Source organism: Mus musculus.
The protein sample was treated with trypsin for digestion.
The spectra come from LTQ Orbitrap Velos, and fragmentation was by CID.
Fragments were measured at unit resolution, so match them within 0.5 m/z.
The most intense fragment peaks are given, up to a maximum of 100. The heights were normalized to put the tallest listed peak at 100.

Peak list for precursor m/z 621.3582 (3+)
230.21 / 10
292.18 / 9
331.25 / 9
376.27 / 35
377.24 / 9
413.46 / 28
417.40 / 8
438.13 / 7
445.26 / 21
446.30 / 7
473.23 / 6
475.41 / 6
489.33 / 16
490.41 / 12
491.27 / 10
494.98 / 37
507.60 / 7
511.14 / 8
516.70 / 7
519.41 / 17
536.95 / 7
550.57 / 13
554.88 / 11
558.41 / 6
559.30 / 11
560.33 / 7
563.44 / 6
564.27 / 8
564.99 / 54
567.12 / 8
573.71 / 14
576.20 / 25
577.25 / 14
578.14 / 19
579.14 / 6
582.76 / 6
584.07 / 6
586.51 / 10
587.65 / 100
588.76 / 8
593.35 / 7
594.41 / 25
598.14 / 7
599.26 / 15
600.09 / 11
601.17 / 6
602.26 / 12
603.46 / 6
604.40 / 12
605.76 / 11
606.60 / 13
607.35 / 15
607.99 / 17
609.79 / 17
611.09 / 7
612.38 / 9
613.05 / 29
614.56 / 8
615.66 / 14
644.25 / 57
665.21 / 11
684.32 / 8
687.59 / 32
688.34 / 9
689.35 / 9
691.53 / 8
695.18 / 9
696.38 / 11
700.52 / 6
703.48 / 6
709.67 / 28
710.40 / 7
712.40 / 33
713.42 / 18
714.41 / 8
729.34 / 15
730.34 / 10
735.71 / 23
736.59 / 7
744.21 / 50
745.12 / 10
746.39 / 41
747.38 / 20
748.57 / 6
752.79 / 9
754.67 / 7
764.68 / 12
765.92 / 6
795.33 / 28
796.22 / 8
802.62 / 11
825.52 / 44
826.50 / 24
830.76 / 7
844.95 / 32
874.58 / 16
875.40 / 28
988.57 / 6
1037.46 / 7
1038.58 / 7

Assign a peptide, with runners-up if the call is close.
[TMT6plex]-GLAAGLLYQGLMNGVR
Assignment confidence: secure

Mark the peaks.
y3 331.25; y4 445.26; y4 isotope 446.30; b8^2+ 494.98; y9^2+ 519.41; b9^2+ or y5-NH3 559.30; y5 576.20; b10^2+ 587.65; p-H2O^3+ 615.66; b11^2+ 644.25; y6 689.35; y13^2+ 696.38; b12^2+ 709.67; b6 712.40; b6 isotope 713.42; y7-NH3 729.34; y7 746.39; y7 isotope 747.38; b7 825.52; b7 isotope 826.50; b15^2+ 844.95; b8 988.57; y9 1037.46